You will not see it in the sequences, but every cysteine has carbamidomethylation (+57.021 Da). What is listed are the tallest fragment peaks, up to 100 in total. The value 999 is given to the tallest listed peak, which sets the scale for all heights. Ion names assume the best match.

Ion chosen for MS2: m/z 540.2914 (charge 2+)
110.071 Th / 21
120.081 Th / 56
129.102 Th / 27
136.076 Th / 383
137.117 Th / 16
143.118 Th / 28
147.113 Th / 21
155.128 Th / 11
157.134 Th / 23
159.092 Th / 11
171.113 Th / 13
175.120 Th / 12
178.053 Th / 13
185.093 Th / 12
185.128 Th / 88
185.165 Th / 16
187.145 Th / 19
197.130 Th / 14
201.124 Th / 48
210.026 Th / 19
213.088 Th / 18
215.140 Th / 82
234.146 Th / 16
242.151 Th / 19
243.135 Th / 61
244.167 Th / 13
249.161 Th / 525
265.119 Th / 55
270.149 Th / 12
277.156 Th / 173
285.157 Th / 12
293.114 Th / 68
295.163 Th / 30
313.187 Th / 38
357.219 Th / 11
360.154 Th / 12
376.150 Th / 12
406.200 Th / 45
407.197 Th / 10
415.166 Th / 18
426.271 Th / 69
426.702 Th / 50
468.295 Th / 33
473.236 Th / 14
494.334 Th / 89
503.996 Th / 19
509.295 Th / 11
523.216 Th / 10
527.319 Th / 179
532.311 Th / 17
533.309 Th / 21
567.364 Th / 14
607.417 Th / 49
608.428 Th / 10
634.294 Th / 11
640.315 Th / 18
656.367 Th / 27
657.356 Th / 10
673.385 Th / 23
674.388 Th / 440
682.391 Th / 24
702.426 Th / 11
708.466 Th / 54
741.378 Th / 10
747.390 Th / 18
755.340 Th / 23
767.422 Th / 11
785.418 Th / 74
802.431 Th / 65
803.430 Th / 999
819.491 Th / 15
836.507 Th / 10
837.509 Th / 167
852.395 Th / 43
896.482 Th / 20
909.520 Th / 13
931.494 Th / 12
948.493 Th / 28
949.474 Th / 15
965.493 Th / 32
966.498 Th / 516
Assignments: 120.08 is imm(F), 136.08 is imm(Y), 185.13 is y1, 187.15 is int TL-CO, 197.13 is int TL-H2O, 215.14 is int TL, 242.15 is int LQ, 249.16 is a2, 265.12 is int YE-CO, 277.16 is b2, 293.11 is int YE, 313.19 is y2, 406.20 is b3, 426.27 is y3, 527.32 is y4, 657.36 is y5-NH3, 674.39 is y5, 785.42 is y6-H2O, 803.43 is y6, 948.49 is y7-H2O, 949.47 is y7-NH3, 966.50 is y7
Peptide candidates:
- IYEFTLQR(+10.01)	almost certain
Modified residues: a heavy SILAC label on R8; Formula: C44[13C]6H76N8[15N]4O14; Precursor error: -0.4 ppm; Intensity explained: 73%; Bonds covered: 7 of 7; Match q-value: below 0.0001; Protein: Unconventional myosin-Ib (MYO1B, O43795); Residues whose order the peaks leave open: none

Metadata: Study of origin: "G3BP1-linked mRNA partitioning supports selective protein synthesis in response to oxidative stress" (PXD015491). This sample is of Homo sapiens origin. Sample conditions: strain: PC-3; material: cells; extract: streptavidin pull-down of APEX-biotinylated proteins; silac mix: light empty-vector APEX control and heavy APEX-G3BP1. Digestion enzyme: trypsin. The fragmentation method was HCD, and the measurements were made on Orbitrap Fusion Lumos.